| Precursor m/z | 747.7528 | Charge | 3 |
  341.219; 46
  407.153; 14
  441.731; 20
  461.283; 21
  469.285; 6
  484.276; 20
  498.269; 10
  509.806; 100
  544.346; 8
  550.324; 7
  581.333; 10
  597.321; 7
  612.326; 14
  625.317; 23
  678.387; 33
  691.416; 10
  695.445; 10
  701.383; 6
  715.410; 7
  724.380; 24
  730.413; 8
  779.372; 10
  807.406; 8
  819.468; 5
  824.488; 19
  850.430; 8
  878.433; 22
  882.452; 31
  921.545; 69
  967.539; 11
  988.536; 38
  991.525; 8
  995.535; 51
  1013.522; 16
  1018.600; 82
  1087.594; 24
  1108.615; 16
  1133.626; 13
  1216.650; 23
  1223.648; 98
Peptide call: PIYNHVTGLLDPPELIQPPK - 0.99
Mods: none | Chemical formula: C105H165N25O29 | Precursor mass error: +7.2 ppm | Matched intensity: 76% | Source protein: Phosphoribulokinase, chloroplastic (At1g32060, P25697) | Neutral mass: 2240.237 Da | Order taken from the database: P1-H5, T7-G8, P18-K20
Marked peaks: y9++ at 509.806; b11+ at 1223.648; y9+ at 1018.600; y8+ at 921.545; b9+ at 995.535; y3+ at 341.219; int(PPELIQ) at 678.387; b8+ at 882.452; b6+ at 724.380; b5+ at 625.317; b8++ at 441.731; int(ELIQ) at 484.276; y7+ at 824.488; b10+ at 1108.615; b11++ at 612.326; y10+ at 1133.626; a9+ at 967.539; y6+ at 695.445; int(PELIQ) at 581.333; b9++ at 498.269; b7-H2O+ at 807.406; int(PPELI) at 550.324; a5+ at 597.321; y4+ at 469.285

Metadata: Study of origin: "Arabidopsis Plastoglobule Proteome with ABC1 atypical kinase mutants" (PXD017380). The analysed material came from Arabidopsis thaliana. The sample: strain: Col-0; time: 2.5 weeks growth; medium: soil, 16 hour photoperiod. Proteolysis: trypsin. Instrument used: Q Exactive.